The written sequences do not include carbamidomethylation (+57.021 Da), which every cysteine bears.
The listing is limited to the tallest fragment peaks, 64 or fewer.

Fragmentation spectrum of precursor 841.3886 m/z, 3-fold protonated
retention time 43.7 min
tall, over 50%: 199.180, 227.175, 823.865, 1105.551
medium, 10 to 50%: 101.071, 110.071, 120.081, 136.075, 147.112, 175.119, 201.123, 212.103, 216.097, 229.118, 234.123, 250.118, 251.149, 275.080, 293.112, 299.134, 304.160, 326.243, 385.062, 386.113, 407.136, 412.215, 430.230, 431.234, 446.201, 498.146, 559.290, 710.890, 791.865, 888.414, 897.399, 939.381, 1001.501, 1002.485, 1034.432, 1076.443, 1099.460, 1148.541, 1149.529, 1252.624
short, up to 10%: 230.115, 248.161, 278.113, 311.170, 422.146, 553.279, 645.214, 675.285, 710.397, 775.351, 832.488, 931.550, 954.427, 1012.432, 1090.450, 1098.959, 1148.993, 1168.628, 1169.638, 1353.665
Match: LLVECNFPSICIHSGM(+15.99)SQEER (confidence 0.99)
Chemical formula: C105H168N30O36S3
Theoretical neutral mass: 2521.1400 Da
Mass error: +1.6 ppm
Intensity explained: 44%
Bonds covered: 11 of 20
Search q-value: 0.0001
Measured neutral mass: 2521.144 Da
Order not shown by the fragments: P8-I10, C11-I12, S14-E19
Ions assigned: y1 = 175.12, y2 = 304.16, y8 = 939.38, y9 = 1076.44, y11^2+ = 675.29, y14^2+ = 823.87, y15^2+ = 897.40, y16^2+ = 954.43, y17^2+ = 1034.43, y18^2+ = 1098.96, b2 = 227.18, b3 = 326.24, y14-CH4SO^2+ = 791.87, y18-NH3^2+ = 1090.45, a2 = 199.18, CNF internal = 422.15, NFPS internal = 446.20, immonium Q = 101.07, immonium H = 110.07, immonium F = 120.08, y18^2+ M+1 = 1099.46

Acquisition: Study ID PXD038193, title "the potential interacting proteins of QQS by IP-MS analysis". The sample was obtained from Arabidopsis thaliana. The sample: material: anthers; time: flower stage 12-15; genotype: QQS overexpression (35S:QQS-Flag); extract: anti-FLAG immunoprecipitation. Proteins were subjected to digestion with trypsin. Instrument: LTQ (fragmentation by HCD).